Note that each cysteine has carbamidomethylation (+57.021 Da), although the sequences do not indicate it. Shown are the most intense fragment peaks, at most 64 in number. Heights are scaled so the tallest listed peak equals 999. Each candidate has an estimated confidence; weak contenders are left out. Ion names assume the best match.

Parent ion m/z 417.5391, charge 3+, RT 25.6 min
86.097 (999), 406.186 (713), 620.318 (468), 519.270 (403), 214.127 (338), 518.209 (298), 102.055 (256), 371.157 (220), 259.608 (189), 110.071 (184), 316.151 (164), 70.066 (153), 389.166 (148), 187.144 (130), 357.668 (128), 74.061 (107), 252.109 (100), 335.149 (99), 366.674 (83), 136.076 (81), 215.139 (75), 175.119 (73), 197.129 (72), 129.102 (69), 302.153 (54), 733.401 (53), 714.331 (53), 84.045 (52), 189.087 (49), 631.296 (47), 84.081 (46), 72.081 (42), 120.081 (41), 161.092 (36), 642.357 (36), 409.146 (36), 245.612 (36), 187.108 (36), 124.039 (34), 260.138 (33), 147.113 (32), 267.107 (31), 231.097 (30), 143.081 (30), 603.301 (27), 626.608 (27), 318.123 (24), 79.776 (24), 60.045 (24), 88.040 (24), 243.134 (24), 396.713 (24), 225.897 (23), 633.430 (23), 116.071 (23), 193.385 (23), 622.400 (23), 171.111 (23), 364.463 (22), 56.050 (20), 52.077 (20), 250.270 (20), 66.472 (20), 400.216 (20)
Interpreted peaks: 175.119 = y1, 335.149 = y2, 406.186 = y3, 519.270 = y4, 260.138 = y4++, 620.318 = y5, 733.401 = y6, 252.109 = b2, 389.166 = b3, 518.209 = b4, 259.608 = b4++, 631.296 = b5, 316.151 = b5++, 366.674 = b6++, 318.123 = y2-NH3, 371.157 = b3-H2O, 714.331 = b6-H2O, 357.668 = b6-H2O++, 603.301 = a5, 187.144 = LT-CO internal, 197.129 = LT-H2O internal, 215.139 = LT internal, 243.134 = EL internal, 267.107 = HE internal, 74.061 = T immonium, 84.045 = E-H2O immonium, 86.097 = L/I immonium, 102.055 = E immonium, 110.071 = H immonium
Rank 1: HNHELTIACR
Estimated probability: 0.99
Modified residues: only the fixed ones
Elemental formula: C51H83N19O16S
Calculated mass: 1249.5986 Da
Precursor mass error: -2.5 ppm
Share of listed intensity explained: 77%
Bonds covered: 8 of 9
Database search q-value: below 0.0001
Taxon: Cryptococcus neoformans
Observed mass: 1249.595 Da

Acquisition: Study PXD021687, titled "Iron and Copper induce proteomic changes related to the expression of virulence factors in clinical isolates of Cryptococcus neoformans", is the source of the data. Sample organism: Cryptococcus neoformans VNI. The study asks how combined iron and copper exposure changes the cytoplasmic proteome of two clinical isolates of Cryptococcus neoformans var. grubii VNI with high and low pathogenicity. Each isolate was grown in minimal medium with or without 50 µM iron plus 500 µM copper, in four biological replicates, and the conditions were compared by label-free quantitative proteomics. Experimental condition: strain: clinical isolate 2807 (VNI); material: cytoplasmic protein extract of yeast cells; medium: minimal medium. Digest: trypsin. Data acquired on Q Exactive HF.